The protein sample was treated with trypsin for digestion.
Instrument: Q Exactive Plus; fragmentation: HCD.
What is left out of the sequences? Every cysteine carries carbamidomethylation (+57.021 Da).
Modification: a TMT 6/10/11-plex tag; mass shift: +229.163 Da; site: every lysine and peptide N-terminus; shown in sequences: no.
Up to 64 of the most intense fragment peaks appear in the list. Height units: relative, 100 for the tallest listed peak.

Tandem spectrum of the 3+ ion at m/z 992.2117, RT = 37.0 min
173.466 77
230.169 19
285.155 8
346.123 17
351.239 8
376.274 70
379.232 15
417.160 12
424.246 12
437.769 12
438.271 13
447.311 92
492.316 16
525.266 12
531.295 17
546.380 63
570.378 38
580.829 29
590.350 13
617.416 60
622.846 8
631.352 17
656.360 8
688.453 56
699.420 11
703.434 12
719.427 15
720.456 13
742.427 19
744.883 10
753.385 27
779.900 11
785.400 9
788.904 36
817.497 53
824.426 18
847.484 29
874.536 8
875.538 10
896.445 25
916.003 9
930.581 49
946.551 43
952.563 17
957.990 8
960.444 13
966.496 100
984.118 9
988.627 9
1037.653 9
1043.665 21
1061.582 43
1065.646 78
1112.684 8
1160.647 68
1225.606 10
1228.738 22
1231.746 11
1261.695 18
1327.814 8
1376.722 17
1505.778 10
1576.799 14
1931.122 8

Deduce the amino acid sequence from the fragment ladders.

The precursor has m/z 992.2117 and charge 3+, which gives a neutral mass of 2973.613 Da.

y series, read from the C-terminus, starting from water plus a proton (19.018):
y1 376.274: +357.256 = K(+229.16)
y2 447.311: +71.037 = A
y3 546.380: +99.069 = V
y4 617.416: +71.036 = A
y5 688.453: +71.037 = A
y6 817.497: +129.044 = E
y7 930.581: +113.084 = L/I
y8 1043.665: +113.084 = L/I
y10 1228.738: +185.073 = a gap that could be A + N, or G + Q
y11 1327.814: +99.076 = V
Beyond the last y ion, up to the whole peptide (MH+): 1646.81 = an unresolved gap

b ladder, starting at 1.007 for a proton, read from the N-terminus:
b? 719.427: +718.420 = an unresolved gap
b? 847.484: +128.057 = Q
b? 946.551: +99.067 = V
b? 1061.582: +115.031 = D
b? 1160.647: +99.065 = V
b? 1261.695: +101.048 = T
b? 1376.722: +115.027 = D
b? 1576.799: +200.077 = a gap that could be A + E

Across the two ladders, b 1576.799 to the complement of y 1327.814: 71.01 = A

That gives [718.420]QVDVTD[200.077]AV[185.073]LLEAAVAK; these steps do not settle the rest. Each L may be isoleucine.

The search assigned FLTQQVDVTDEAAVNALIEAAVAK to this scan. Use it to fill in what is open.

718.420 Da is (+229.16)-FLTQ, whose residues add up to 718.422.
200.077 Da is EA, whose residues add up to 200.080.
185.073 Da is NA, whose residues add up to 185.080.
Whole peptide: calculated 2973.643 Da, measured 2973.613.

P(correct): 0.90
Assigned peaks: 230.169: intact tag; 285.155: internal-AVN; 346.123: internal-TDE; 376.274: y1; 417.160: internal-TDEA; 447.311: y2; 546.380: y3; 617.416: y4; 688.453: y5; 719.427: b4; 817.497: y6; 847.484: b5; 930.581: y7; 946.551: b6; 1043.665: y8; 1061.582: b7; 1160.647: b8; 1228.738: y10; 1261.695: b9; 1327.814: y11; 1376.722: b10; 1576.799: b12